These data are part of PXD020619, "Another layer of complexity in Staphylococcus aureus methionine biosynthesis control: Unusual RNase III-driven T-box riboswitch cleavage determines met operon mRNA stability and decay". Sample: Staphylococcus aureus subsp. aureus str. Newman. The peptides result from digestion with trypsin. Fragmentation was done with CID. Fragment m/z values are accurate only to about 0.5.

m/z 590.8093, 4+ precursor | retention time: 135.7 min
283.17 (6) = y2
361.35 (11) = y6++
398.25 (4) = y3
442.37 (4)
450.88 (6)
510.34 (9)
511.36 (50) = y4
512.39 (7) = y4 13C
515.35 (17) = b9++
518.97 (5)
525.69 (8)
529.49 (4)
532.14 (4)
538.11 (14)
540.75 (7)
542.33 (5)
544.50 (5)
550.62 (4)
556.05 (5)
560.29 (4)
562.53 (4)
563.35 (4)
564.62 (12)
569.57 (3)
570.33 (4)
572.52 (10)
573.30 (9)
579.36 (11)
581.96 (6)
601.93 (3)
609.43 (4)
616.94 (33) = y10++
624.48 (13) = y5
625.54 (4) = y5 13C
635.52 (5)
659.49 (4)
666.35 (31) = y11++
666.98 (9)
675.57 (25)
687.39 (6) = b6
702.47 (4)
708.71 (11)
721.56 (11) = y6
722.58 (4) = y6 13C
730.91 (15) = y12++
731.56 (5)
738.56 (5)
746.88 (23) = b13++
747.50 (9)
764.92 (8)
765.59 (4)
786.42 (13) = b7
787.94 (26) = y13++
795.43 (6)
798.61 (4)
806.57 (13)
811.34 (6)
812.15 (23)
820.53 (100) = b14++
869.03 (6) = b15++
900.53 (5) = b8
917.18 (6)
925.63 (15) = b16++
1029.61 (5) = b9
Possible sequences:
1. AEHSFDVNEVIK(+8.01)DFPILDQK(+8.01) [0.99]
Modifications: a heavy SILAC label on K12 and a heavy SILAC label on K20
Calculated monoisotopic mass: 2359.2031 Da
Precursor mass error: +2.1 ppm
Intensity explained: 57%
Bond coverage: 11 of 19
Species: Staphylococcus aureus
Precursor neutral mass: 2359.208 Da